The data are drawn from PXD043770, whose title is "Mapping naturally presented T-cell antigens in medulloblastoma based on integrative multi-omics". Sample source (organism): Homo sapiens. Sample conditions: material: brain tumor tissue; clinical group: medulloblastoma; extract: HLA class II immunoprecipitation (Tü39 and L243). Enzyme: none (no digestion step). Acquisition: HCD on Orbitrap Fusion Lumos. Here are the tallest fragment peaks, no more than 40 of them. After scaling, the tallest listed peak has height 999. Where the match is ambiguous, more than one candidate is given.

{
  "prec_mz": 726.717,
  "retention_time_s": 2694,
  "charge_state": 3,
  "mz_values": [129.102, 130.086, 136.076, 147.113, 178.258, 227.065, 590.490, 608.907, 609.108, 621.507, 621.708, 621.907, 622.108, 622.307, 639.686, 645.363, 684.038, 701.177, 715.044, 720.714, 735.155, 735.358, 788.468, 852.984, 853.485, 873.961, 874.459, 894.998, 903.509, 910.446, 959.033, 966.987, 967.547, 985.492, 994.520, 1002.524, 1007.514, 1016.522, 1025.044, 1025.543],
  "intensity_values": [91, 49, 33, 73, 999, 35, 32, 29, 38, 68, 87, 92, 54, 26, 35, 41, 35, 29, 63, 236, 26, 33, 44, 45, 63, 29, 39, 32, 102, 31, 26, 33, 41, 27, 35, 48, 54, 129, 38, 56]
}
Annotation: 720.71 parent-H2O 3+ | 1016.52 b16 2+ | 903.51 y14 2+ | 129.10 y1-H2O | 147.11 y1 | 853.49 y13 2+ M+1 | 1025.54 y16 2+ M+1 | 1007.51 b16-H2O 2+ | 130.09 y1-NH3 | 852.98 y13 2+ | 788.47 y12 2+ | 967.55 y15 2+ | 645.36 y15 3+ | 1025.04 y16 2+ | 227.07 b2-H2O | 966.99 b15 2+ | 136.08 imm(Y) | 895.00 y14-NH3 2+ | 910.45 b14 2+ | 959.03 y15-NH3 2+
First choice: EDQTEYLEERRIKEIVK
Match confidence: 0.99
Modified residues: none
Formula: C94H156N26O33
Calculated monoisotopic mass: 2177.1328 Da
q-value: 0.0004
Protein: Heat shock protein HSP 90-alpha (HSP90AA1, P07900)
Location: 192-208
Species: Homo sapiens
Observed mass: 2177.129 Da